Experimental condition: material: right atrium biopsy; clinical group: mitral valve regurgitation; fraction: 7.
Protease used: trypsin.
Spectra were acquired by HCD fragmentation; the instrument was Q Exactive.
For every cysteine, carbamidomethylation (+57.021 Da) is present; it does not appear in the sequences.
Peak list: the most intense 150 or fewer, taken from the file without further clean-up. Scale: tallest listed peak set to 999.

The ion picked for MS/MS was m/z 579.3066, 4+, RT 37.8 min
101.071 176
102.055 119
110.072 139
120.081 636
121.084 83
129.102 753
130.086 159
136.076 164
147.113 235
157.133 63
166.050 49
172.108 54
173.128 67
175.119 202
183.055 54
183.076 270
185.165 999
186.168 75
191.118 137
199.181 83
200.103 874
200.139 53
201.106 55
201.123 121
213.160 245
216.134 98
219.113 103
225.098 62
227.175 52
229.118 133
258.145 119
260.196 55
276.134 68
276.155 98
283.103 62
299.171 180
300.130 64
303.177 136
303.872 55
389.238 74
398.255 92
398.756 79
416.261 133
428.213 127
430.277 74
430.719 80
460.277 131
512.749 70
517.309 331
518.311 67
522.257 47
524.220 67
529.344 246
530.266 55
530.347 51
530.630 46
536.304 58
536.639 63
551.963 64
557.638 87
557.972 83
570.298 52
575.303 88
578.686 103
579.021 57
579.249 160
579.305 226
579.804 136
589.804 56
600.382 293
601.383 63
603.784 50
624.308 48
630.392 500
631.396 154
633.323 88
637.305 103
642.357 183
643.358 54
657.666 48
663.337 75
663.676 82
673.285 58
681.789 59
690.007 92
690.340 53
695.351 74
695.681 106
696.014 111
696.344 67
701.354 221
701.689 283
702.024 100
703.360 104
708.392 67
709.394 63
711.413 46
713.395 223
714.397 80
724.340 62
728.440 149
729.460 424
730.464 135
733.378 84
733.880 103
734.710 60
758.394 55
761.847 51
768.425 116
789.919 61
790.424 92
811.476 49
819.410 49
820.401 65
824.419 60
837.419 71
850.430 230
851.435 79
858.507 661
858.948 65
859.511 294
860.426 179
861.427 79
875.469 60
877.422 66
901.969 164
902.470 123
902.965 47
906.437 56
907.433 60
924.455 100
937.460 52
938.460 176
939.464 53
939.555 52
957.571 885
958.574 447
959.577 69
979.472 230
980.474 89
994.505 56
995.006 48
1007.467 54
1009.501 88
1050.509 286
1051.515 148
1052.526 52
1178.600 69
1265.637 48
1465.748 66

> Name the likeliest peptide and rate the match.
1) LVNGQSHISLSKAEFQDALEK | 99%

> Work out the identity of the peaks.
- imm. Q, 101.071
- imm. E, 102.055
- imm. H, 110.072
- imm. F, 120.081
- imm. F 13C, 121.084
- y1-H2O+, 129.102
- y1-NH3+, 130.086
- y1+, 147.113
- a2+, 185.165
- a2+ 13C, 186.168
- b2+, 213.160
- y2-H2O+, 258.145
- y2+, 276.155
- internal-NGQ, 300.130
- y3+, 389.238
- internal-QDAL, 428.213
- y4+, 460.277
- y5+, 575.303
- parent++++, 579.305
- y10++, 589.804
- y11++, 633.323
- y18+++, 663.337
- y18+++ 13C, 663.676
- y19+++, 701.354
- y19+++ 13C, 701.689
- y19+++ 13C2, 702.024
- y6+, 703.360
- y13++, 733.378
- y13++ 13C, 733.880
- y14++, 789.919
- y14++ 13C, 790.424
- y7+, 850.430
- y7+ 13C, 851.435
- y16++, 901.969
- y16++ 13C, 902.470
- y16++ 13C2, 902.965
- y8+, 979.472
- y8+ 13C, 980.474
- y18++, 994.505
- y18++ 13C, 995.006
- y9+, 1050.509
- y9+ 13C, 1051.515
- y9+ 13C2, 1052.526
- y10+, 1178.600
- y11+, 1265.637
- y13+, 1465.748

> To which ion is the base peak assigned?
The ion observed at m/z 185.165 is a2+. It represents the first 2 residues (LV), charge 1+, minus CO.

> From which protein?
Complement C4-A (C4A, P0C0L4), residues 305 to 325; it is shared, with other genes numbering 1.

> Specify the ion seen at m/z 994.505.
For m/z 994.505, the assignment is y18++: the last 18 residues (GQSHISLSKAEFQDALEK), charge 2+.

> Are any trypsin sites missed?
Cleavage did not occur after K12; the total is 1.